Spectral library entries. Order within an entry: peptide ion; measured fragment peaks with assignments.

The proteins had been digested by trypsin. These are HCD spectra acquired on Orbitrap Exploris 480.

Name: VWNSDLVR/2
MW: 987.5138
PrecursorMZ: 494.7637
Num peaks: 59
127.0742 2
127.0864 56
127.0986 1
129.1025 4
130.0648 5
132.0807 10
141.1022 8
147.1133 2
159.0916 19 W immonium
169.0971 5
170.0605 6
175.1188 15 y1
187.0866 21
202.0816 3 internal-NS
213.1386 2
214.0971 2
226.1551 2
228.9869 4
229.1183 1 internal-DL
241.1349 1
244.1351 1
244.1649 7
257.1608 2 y2-NH3
258.1599 27 a2
274.1879 3 y2
284.0961 1
284.1245 3
286.1545 11 b2
294.1820 1
301.1291 2 internal-WN
316.1508 1 internal-SDL
317.1086 3 internal-NSD
355.1622 3
387.2716 15 y3
391.2357 4
400.1949 1 b3
427.7117 2
428.2052 3
430.1935 4 internal-NSDL
436.7153 5 y7-NH3^2
437.7682 1
452.2211 1
459.2572 3
502.2984 6 y4
537.3386 3
589.3294 21 y5
634.3911 15
668.3307 1
669.3178 2
685.3630 3 y6-H2O
686.3486 12 y6-NH3
703.3727 100 y6
714.3439 2
758.3875 1
777.4719 1
820.4492 1
871.4412 1 y7-H2O
872.4245 6 y7-NH3
889.4503 27 y7
Match probability: 99%

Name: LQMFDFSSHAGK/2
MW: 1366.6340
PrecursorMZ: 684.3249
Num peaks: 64
120.0806 13 F immonium
129.1021 89 y1-H2O
130.0862 16 y1-NH3
131.1178 31
143.1179 9
147.1129 32 y1
169.0972 8
177.1023 8
185.0922 8
185.1646 9
186.1237 12 y2-H2O
201.1232 6
205.0969 8
213.0865 9
214.1183 59
225.1229 12 b2-NH3
229.1176 8
230.0771 7
234.1445 30
242.1495 41 b2
270.1081 6
275.2076 21
299.2074 8
320.1236 44
327.2032 7
329.1458 9
355.1992 7
365.1849 19
374.2759 7
412.2303 7 y4
480.2115 12
536.9618 7
537.2966 12
586.2935 7 y6
617.8043 7
618.3058 11
667.8392 7
698.3990 13
698.9006 27
731.3889 7
731.8881 16
732.3897 16
733.3672 11 y7
747.9081 6
755.9131 12
756.4154 27
756.9150 34
795.9357 11
796.4360 18
804.4401 23
804.9404 69
805.4417 100
848.3888 13 y8
862.9553 7
995.4568 17 y9
1126.4973 26 y10
1138.5735 7
1225.6874 7
1226.6863 11
1234.6044 7
1235.6068 11
1236.6090 12
1333.6664 6
1334.6738 11
Match probability: 99%